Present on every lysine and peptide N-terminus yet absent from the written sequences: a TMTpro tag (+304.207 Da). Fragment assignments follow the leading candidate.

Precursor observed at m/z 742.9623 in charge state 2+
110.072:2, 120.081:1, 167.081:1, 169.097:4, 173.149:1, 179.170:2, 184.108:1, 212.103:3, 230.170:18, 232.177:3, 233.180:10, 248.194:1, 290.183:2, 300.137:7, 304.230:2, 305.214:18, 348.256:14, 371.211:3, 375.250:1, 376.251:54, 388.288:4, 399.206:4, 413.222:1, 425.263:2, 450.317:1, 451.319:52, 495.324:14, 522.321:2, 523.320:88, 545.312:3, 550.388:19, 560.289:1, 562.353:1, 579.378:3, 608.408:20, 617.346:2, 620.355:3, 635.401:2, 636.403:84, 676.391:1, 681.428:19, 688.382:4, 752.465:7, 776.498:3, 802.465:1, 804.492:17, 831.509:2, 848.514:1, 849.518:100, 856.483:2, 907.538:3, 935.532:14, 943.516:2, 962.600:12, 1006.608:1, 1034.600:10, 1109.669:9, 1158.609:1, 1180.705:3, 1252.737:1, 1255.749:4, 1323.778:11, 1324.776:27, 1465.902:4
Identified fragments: y1 +K = 451.319, y2 +V = 550.388, y3 +M = 681.428, y4 +A = 752.465, y5 +P = 849.518, y5²⁺ = 425.263, y6 +L = 962.600, y7 +F = 1109.669, b1 +A = 376.251, b2 +F = 523.320, b3 +L = 636.403, b5 +PA = 804.492, b6 +M = 935.532, b7 +V = 1034.600, a1 = 348.256, a2 = 495.324, a3 = 608.408, a5 = 776.498, a6 = 907.538, a7 = 1006.608, PA internal = 169.097, PAM internal = 300.137, PAMV internal = 399.206, LPAM internal = 413.222, imm(F) = 120.081, cleaved tag = 305.214
Shortlist:
1) AFLPAMVK (confident)
Molecular formula: C58[13C]14H119N11[15N]4O15S | Calculated mass: 1483.9082 Da | Explained intensity: 81% | Protein match: Short-chain dehydrogenase/reductase family 16C member 6 (Sdr16c6, Q05A13) | Location: 155-162 | Observed mass: 1483.910 Da

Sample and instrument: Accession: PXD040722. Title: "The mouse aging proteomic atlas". Sample: Mus musculus. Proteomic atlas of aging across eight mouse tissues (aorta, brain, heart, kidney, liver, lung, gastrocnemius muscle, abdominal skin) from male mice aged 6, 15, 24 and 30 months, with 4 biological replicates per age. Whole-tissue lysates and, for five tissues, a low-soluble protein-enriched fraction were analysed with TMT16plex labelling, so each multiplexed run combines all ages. Sample details: strain: C57BL/6J; genotype: wild type; mixed in run: ages 6, 15, 24 and 30 months. Proteins were cut into peptides with trypsin. Mass spectrometer: Orbitrap Fusion Lumos.